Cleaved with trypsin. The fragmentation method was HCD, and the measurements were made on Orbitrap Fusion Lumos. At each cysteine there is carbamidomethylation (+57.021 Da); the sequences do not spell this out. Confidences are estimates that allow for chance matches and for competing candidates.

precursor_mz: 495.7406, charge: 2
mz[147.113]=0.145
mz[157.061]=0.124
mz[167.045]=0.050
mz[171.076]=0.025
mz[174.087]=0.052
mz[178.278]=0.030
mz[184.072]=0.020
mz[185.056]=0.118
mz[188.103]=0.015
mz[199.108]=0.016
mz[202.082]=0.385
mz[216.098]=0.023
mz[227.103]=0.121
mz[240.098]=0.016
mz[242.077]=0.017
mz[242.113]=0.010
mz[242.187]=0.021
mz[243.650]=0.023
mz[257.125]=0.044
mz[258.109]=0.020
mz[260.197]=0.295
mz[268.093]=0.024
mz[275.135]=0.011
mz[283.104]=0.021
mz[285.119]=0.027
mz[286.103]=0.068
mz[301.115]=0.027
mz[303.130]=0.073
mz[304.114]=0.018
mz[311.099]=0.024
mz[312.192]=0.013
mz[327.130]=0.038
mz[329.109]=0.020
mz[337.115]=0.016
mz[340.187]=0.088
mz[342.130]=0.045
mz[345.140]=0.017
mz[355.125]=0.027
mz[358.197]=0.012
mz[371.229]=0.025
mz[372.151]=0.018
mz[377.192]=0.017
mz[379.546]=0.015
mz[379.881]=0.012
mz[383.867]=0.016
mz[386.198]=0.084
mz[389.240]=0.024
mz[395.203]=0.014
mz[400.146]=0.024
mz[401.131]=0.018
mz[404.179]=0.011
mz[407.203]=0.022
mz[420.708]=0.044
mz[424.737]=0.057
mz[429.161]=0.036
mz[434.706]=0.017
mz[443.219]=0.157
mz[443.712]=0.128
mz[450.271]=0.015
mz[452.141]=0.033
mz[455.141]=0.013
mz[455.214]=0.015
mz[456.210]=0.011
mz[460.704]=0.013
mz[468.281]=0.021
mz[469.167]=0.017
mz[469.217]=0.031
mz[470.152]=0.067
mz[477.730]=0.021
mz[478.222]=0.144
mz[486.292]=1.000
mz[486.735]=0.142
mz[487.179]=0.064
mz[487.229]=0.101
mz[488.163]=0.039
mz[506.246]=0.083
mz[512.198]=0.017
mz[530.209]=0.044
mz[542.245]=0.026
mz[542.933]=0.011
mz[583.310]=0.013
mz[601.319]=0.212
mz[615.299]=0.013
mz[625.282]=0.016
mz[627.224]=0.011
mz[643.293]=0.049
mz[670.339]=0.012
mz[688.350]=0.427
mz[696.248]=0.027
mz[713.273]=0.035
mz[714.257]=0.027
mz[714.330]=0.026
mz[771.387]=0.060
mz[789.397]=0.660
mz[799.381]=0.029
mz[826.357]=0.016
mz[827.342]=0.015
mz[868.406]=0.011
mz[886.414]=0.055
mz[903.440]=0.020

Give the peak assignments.
147.113 (y1 +K); 260.197 (y2 +I); 389.240 (y3 +E); 486.292 (y4 +P); 243.650 (y4++); 601.319 (y5 +D); 688.350 (y6 +S); 789.397 (y7 +T); 395.203 (y7++); 903.440 (y8 +N); 202.082 (b2 +SN); 303.130 (b3 +T); 242.187 (y2-H2O); 371.229 (y3-H2O); 468.281 (y4-H2O); 583.310 (y5-H2O); 670.339 (y6-H2O); 771.387 (y7-H2O); 386.198 (y7-H2O++); 886.414 (y8-NH3); 443.219 (y8-H2O++); 443.712 (y8-NH3++); 184.072 (b2-H2O); 185.056 (b2-NH3); 285.119 (b3-H2O); 286.103 (b3-NH3); 372.151 (b4-H2O); 487.179 (b5-H2O); 488.163 (b5-NH3); 713.273 (b7-H2O); 714.257 (b7-NH3); 826.357 (b8-H2O); 827.342 (b8-NH3); 174.087 (a2); 275.135 (a3); 486.735 (prec-H2O++); 487.229 (prec-NH3++); 188.103 (NT-CO internal); 199.108 (PE-CO internal); 216.098 (NT internal); 227.103 (PE internal); 304.114 (TSD internal); 340.187 (PEI internal); 342.130 (DPE internal); 429.161 (SDPE internal); 455.214 (DPEI internal)

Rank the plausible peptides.
SNTSDPEIK - confident, 99%

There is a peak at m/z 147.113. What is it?
m/z 147.113: y1, the last residue (K), charge 1+.

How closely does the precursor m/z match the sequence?
The m/z calculates to 495.7406, so the error is +0.1 ppm.